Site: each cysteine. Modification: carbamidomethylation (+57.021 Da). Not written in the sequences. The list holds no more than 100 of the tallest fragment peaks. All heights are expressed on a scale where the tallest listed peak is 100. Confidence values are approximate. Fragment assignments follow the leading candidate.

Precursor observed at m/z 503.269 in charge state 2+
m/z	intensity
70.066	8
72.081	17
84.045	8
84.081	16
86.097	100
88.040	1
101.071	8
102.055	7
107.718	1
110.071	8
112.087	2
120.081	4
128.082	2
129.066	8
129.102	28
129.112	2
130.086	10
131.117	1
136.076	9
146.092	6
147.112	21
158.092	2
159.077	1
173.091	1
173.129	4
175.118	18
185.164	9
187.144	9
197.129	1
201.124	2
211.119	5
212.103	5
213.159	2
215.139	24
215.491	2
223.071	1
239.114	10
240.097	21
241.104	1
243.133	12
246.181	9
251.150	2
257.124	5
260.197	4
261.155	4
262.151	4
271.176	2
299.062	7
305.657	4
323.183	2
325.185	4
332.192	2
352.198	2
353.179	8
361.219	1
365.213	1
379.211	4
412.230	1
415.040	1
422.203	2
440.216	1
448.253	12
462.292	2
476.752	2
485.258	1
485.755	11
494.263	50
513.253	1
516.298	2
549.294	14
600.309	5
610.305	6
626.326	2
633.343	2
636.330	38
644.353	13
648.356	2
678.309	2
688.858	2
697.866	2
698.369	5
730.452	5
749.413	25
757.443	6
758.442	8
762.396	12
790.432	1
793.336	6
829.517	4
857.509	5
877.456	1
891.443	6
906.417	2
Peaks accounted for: 72.081 [immonium V]; 84.045 [immonium Q-NH3]; 86.097 [immonium L/I]; 101.071 [a1]; 112.087 [immonium R-NH3]; 129.112 [immonium R]; 158.092 [y1-NH3]; 173.129 [internal LS-CO]; 175.118 [y1]; 201.124 [internal LS]; 239.114 [b2-H2O]; 240.097 [b2-NH3]; 257.124 [b2]; 262.151 [y2]; 352.198 [b3-H2O]; 353.179 [b3-NH3]; 361.219 [y3]; 440.216 [b4-NH3]; 448.253 [y4]; 494.263 [precursor-H2O²⁺]; 549.294 [y5]; 636.330 [y6]; 749.413 [y7]
Possible sequences:
1) QQLSTSVSR: secure, 99%
Calculated mass: 1004.5251 Da
Bond coverage: 7 of 8
Protein: Lamin Dm0 (100122279, A0A7M7GAW3)
Residues: 567-575
Order not fixed by the main ion series: none

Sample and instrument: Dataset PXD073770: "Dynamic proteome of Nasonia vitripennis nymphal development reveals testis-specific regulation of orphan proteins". In terms of species, the sample is from Nasonia vitripennis. Enzyme: trypsin. For these measurements the instrument was Q Exactive HF.